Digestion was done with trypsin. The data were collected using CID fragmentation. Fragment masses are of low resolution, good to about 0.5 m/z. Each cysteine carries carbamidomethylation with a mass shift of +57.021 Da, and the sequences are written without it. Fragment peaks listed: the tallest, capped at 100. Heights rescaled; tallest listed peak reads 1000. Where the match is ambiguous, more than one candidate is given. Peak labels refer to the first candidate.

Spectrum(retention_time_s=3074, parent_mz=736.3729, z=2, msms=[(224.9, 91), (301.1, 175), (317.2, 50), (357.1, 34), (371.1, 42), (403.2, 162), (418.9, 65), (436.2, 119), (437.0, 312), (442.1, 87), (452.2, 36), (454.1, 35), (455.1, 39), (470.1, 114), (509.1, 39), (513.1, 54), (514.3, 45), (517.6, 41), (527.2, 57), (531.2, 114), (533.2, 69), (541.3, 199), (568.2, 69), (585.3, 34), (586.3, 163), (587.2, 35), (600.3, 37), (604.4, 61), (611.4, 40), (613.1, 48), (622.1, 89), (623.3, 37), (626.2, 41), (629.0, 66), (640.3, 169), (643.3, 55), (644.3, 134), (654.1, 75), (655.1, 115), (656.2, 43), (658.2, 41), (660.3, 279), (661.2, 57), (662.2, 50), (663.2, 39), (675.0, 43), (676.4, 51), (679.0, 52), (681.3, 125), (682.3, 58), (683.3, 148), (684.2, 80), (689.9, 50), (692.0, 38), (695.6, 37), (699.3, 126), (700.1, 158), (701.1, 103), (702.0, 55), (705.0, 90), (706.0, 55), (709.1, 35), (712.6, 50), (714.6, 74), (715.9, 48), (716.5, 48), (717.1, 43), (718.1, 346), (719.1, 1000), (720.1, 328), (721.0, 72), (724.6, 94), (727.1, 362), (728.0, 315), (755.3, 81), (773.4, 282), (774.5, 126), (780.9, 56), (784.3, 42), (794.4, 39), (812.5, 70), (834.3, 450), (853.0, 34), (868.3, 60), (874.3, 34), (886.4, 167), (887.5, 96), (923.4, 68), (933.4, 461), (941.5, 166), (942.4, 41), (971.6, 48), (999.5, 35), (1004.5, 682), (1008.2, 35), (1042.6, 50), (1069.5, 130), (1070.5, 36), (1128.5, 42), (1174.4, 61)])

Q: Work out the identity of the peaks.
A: y4 = 403.2, y5 = 531.2, y6 = 660.3, y7 = 773.4, y8 = 886.4, y9 = 999.5, y10 = 1128.5, b5 = 586.3, b6 = 699.3, b7 = 812.5, b8 = 941.5, b9 = 1069.5, y6-NH3 = 643.3, y7-H2O = 755.3, b4-H2O = 455.1, b5-H2O = 568.2, b6-H2O = 681.3, b7-H2O = 794.4, b8-H2O = 923.4, precursor-H2O(2+) = 727.1, b5+i = 587.2, y6+i = 661.2, b6-H2O+i = 682.3, y7+i = 774.5, y8+i = 887.5, b8+i = 942.4, b9+i = 1070.5

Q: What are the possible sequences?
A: EVDELLLEQGGNR (high)